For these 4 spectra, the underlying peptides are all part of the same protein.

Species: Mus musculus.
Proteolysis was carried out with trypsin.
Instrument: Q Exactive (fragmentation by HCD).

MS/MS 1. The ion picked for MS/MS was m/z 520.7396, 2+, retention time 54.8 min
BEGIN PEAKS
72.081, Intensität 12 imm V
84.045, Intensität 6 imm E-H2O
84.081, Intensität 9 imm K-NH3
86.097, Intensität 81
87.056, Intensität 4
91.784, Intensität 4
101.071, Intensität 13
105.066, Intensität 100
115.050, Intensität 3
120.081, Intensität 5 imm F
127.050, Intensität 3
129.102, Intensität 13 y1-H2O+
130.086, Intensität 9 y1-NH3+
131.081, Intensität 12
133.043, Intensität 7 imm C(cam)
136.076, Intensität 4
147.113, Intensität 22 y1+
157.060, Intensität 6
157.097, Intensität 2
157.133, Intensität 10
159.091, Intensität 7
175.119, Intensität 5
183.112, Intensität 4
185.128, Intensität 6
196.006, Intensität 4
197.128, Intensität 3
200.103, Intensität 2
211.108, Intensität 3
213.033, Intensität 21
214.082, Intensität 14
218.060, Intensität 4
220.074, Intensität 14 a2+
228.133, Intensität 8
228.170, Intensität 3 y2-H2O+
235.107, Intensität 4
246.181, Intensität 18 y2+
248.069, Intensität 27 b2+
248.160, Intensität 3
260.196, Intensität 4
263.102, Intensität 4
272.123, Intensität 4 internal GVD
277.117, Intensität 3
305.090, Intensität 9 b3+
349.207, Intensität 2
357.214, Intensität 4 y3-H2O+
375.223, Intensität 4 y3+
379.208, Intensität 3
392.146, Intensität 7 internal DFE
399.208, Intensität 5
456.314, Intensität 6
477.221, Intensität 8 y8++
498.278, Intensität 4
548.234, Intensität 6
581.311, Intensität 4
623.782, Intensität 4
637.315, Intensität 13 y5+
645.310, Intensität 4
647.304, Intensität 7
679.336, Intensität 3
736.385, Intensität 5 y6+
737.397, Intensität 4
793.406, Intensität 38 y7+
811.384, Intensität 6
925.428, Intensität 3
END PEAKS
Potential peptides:
#1 SC(+57.02)GVDFEVK (almost certain)

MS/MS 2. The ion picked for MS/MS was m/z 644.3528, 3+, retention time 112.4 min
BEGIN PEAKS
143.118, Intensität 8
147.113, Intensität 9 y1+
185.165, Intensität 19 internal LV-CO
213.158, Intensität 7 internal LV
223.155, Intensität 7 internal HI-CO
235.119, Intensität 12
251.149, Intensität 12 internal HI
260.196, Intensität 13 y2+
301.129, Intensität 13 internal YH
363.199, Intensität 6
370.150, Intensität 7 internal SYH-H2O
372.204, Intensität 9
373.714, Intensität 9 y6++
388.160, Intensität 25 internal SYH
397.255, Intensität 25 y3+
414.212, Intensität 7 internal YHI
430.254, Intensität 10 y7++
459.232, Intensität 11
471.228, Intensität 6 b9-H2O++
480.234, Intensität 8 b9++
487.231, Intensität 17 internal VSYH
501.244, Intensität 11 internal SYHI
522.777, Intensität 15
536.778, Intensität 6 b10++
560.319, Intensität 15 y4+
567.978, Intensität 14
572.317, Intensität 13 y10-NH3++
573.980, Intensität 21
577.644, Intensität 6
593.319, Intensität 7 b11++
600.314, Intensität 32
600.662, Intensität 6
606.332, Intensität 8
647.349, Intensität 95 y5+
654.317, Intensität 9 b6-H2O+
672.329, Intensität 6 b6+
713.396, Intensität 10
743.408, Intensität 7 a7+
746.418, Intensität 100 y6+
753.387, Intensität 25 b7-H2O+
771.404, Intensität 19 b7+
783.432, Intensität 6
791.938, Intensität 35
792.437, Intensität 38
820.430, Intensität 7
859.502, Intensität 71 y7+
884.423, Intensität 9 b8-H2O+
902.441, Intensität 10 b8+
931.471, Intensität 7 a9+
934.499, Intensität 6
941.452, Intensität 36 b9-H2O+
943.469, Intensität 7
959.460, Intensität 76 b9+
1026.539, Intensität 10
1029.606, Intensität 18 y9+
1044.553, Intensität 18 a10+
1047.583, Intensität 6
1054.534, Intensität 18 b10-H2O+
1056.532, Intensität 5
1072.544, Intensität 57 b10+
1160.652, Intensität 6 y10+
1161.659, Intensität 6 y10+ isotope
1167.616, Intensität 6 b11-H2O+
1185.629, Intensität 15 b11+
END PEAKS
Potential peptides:
#1 EGIDRTVMGILVSYHIK (almost certain)

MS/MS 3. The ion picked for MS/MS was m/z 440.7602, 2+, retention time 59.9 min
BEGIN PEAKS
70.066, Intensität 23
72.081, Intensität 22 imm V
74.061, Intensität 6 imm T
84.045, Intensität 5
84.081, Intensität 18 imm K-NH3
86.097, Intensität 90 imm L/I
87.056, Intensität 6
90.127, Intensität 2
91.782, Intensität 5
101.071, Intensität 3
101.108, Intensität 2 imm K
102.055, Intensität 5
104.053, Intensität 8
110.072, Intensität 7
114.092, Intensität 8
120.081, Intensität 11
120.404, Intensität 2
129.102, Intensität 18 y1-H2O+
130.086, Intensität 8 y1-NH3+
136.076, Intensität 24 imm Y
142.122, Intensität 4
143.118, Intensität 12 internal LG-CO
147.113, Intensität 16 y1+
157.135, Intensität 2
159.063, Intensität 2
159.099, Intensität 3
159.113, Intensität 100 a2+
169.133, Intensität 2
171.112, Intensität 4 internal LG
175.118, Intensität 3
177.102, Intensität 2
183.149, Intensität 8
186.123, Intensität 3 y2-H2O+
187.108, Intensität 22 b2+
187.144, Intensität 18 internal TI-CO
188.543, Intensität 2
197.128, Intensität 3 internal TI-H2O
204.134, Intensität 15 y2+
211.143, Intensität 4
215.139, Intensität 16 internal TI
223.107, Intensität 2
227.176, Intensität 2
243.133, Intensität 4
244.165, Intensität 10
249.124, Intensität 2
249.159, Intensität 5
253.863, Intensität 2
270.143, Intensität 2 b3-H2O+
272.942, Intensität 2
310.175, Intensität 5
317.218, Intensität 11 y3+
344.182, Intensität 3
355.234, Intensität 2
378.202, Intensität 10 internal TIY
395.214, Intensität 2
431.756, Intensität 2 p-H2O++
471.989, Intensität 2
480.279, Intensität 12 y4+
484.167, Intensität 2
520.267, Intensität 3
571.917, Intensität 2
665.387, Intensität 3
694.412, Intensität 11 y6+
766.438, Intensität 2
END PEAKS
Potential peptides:
#1 SVTIYLGK (almost certain)

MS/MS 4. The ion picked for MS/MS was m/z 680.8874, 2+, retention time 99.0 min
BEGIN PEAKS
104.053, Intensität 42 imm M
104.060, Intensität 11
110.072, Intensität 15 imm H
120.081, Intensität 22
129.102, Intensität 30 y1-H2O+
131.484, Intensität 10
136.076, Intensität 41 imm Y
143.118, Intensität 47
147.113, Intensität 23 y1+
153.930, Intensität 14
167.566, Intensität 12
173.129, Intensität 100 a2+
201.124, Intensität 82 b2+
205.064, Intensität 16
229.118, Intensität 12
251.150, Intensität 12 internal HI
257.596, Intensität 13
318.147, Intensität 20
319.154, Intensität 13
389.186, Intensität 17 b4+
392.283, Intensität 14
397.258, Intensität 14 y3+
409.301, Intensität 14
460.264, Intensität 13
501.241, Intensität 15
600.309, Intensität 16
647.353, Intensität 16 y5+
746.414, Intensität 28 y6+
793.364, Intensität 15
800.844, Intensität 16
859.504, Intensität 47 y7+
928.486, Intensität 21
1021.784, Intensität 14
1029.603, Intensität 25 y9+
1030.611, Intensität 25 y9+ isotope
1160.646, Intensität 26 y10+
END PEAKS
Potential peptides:
#1 TVMGILVSYHIK (almost certain)

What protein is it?
S-arrestin (Sag, P20443).

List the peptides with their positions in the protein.
SVTIYLGK (22-29), SCGVDFEVK (143-151), EGIDRTVMGILVSYHIK (315-331), TVMGILVSYHIK (320-331).

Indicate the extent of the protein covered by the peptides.
Sequence coverage is 8% (34 of 403 residues).